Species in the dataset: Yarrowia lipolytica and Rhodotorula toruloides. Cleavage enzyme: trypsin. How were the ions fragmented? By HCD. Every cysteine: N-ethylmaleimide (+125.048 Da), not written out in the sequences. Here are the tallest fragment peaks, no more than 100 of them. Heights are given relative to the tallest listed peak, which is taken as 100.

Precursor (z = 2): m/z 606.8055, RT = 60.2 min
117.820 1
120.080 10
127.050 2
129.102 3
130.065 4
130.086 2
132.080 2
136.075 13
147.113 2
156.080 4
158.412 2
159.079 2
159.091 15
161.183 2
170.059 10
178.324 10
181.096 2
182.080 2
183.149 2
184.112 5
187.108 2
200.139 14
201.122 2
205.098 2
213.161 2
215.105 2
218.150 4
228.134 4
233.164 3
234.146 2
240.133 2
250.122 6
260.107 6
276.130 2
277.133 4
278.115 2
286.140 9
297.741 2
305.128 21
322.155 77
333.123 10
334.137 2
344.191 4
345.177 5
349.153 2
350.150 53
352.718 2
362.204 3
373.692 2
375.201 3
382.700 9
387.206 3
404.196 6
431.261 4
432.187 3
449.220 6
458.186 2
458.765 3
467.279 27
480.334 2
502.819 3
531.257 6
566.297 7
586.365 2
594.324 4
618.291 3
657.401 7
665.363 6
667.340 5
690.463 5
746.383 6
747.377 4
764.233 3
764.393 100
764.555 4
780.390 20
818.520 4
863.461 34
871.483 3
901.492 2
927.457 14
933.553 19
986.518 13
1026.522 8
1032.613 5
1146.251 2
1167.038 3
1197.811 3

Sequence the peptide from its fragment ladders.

Precursor at m/z 606.8055 and 2+, hence neutral mass 1211.596 Da.

Here is the y series, read from the C-terminus and starting from water plus a proton (19.018):
y1 147.113: +128.095 = K
y2 234.146: +87.033 = S
y3 362.204: +128.058 = Q
y5 566.297: +204.093 = a gap that may be F + G (this step gives no order)
y6 667.340: +101.043 = T
y7 764.393: +97.053 = P
y8 863.461: +99.068 = V
y9 1026.522: +163.061 = Y
End of the y ladder to MH+: 186.08 = W

The b ions, taken from the N-terminus, build up from a proton (1.007):
b2 350.150: +349.143 = a gap that may be W + Y (this step gives no order)
b3 449.220: +99.070 = V

Combined: WYVPT[204.093]QSK. These steps give only the mass of each gap.

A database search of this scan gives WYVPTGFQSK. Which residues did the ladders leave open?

The gap of 204.093 is GF, calculated 204.090.
The peptide's calculated mass is 1211.598 Da.

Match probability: 99%
Matched peaks: Imm-F = 120.080 | y1-H2O = 129.102 | y1-NH3 = 130.086 | Imm-Y = 136.075 | y1 = 147.113 | Imm-W = 159.091 | internal-GF = 205.098 | y2 = 234.146 | a2 = 322.155 | y3-H2O = 344.191 | y3-NH3 = 345.177 | b2 = 350.150 | y3 = 362.204 | y7-H2O(2+) = 373.692 | y7(2+) = 382.700 | b3 = 449.220 | internal-PTGFQ = 531.257 | y5 = 566.297 | internal-PTGFQS = 618.291 | y6 = 667.340 | y7-H2O = 746.383 | y7 = 764.393 | y8 = 863.461 | y9 = 1026.522
Apparently also in the isolation window: GDLFDAYNVAK/2 at m/z 606.80, with y2 = 218.150 | b3 = 286.140 | y4 = 431.261 | y5 = 594.324 | y6 = 665.363 | y7 = 780.390 | y8 = 927.457